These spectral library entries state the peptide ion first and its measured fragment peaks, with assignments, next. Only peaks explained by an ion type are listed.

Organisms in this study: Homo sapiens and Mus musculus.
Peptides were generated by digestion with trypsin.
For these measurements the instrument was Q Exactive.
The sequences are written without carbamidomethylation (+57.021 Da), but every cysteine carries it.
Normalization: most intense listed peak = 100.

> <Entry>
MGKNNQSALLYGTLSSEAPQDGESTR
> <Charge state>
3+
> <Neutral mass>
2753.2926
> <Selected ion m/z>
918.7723
Mass	RA	label
201.1220	7	int LS
216.0980	6	int QS
322.1370	6	int YGT
445.2007	16	y8++
549.2589	23	y5
664.2906	7	y6
673.3092	6	b6
680.8318	5	b13-H2O++
792.3403	10	y7
833.4229	9	b16++
889.4000	100	y8
944.4490	11	b9
960.4352	35	y9
1057.5363	15	b10
1089.4772	17	y10
1176.5217	27	y11
1263.5435	36	y12
1376.6165	19	y13
1534.6917	6	y15
1535.6927	8	y15 13C
Assignment confidence: 0.99

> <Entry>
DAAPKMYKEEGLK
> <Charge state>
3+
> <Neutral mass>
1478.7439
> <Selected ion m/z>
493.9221
Mass	RA	label
102.0552	6	imm E
104.0532	5	imm M
115.0865	11	int AA-CO
129.1021	100	y1-H2O
130.0859	23	y1-NH3
136.0753	38	imm Y
141.1020	9	int AP-CO
143.0812	4	int AA
143.1177	10	int GL-CO
147.1124	27	y1
159.0760	83	a2
159.1122	7	y3++
169.0970	8	int AP
171.1121	5	int GL
187.0709	84	b2
226.1543	28	int PK
230.1129	4	a3
240.1334	4	int AAP
258.1081	8	b3
260.1976	4	y2
317.2176	11	y3
352.2010	5	y6++
357.1937	9	int PKM
408.2213	16	y10+++
428.2351	4	int APKM
431.9000	7	y11+++
499.2516	9	y8++
551.2999	6	int KMYK
554.2979	4	y9-H2O++
557.2899	5	y5-H2O
563.3002	18	y9++
575.3030	12	y5
602.8218	4	y10-H2O++
603.3287	5	y10-H2O++ 13C
611.8283	59	y10++
703.3958	12	y6
866.4587	18	y7
997.4999	32	y8
Assignment confidence: 0.99

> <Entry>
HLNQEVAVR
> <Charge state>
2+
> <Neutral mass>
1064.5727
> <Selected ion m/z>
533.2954
Mass	RA	label
84.0452	5	imm E-H2O
86.0968	14	imm L/I
110.0714	100	imm H
175.1184	32	y1
223.1544	64	a2
251.1497	64	b2
347.1819	9	b3-H2O
365.1934	5	b3
444.2901	9	y4
524.2838	8	p-H2O++
701.3932	10	y6
798.4112	13	y7-NH3
815.4367	77	y7
928.5238	38	y8
Assignment confidence: 0.99

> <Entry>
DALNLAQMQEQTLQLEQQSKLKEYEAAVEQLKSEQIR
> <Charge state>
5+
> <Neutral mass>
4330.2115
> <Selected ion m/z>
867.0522
Mass	RA	label
299.1699	29	int ALN
300.1533	68	b3
397.1717	17	b4-NH3
414.1960	84	b4
427.2289	17	int NLAQ
510.2541	22	b5-NH3
527.2798	62	b5
581.2913	17	b6-NH3
598.3179	19	b6
632.3353	37	y5
726.3796	16	b7
760.4281	37	y6
832.4374	16	y14++
878.7968	31	y22+++
896.9610	22	y15++
916.4915	55	y23+++
951.9895	41	y16-H2O++
952.4908	100	y16-NH3++
959.1831	63	y24+++
996.8639	35	y25+++
997.2066	70	y25+++ 13C
1009.0322	18	y17-NH3++
1017.5368	16	y17++
1030.5568	53	y26+++
1073.2386	49	y27+++
1116.2589	63	y28+++
1130.6213	30	y9
1153.5977	53	b30+++
1158.9442	29	y29+++
1159.2750	87	y29+++ 13C
1202.6273	51	y30+++
1229.6630	16	y10
1253.1760	15	y21++
1300.7001	16	y11
1317.7004	29	y22++
Assignment confidence: 0.99